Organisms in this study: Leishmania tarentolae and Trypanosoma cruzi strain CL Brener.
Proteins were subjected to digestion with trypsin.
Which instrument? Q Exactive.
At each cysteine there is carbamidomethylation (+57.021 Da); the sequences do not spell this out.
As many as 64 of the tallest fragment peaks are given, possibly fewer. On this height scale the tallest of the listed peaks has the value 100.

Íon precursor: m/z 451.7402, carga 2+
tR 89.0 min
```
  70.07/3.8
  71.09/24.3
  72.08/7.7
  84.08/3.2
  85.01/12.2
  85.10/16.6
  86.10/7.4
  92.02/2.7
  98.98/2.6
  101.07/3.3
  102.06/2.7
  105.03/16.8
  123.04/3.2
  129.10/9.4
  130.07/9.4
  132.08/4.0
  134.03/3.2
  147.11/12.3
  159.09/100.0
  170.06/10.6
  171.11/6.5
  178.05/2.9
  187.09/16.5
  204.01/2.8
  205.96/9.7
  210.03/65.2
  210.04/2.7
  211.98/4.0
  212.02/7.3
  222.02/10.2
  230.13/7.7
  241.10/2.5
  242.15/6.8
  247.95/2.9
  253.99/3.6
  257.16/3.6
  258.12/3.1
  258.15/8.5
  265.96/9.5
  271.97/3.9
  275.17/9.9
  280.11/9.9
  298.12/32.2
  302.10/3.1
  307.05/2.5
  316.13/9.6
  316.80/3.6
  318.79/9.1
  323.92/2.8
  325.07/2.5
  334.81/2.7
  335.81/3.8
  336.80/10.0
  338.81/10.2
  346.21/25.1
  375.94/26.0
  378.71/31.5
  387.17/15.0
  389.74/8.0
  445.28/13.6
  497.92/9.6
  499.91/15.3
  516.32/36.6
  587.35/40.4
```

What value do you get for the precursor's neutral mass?
901.466 Da [(m/z − 1.00728) × 2].

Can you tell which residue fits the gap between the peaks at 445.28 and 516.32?
The observed gap, 71.04, agrees with the residue mass of alanine (A), 71.04.

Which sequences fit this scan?
[+42.0106]-SWAAVAQK [0.99]

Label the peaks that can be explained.
147.11 y1 | 275.17 y2 | 346.21 y3 | 445.28 y4 | 516.32 y5 | 587.35 y6 | 316.13 b2 | 387.17 b3 | 129.10 y1-18 | 257.16 y2-18 | 258.15 y2-17 | 378.71 y7-17(2+) | 298.12 b2-18 | 102.06 a1 | 171.11 internal AV | 230.13 internal WA-28 | 242.15 internal AAV | 258.12 internal WA | 72.08 Imm-V | 84.08 Imm-K-17 | 101.07 Imm-Q | 159.09 Imm-W

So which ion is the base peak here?
At m/z 159.09 the ion is Imm-W, which denotes the immonium ion of tryptophan.

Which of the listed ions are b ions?
b2 and b3.

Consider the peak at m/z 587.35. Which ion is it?
m/z 587.35 is y6: the last 6 residues (AAVAQK), charge 1+.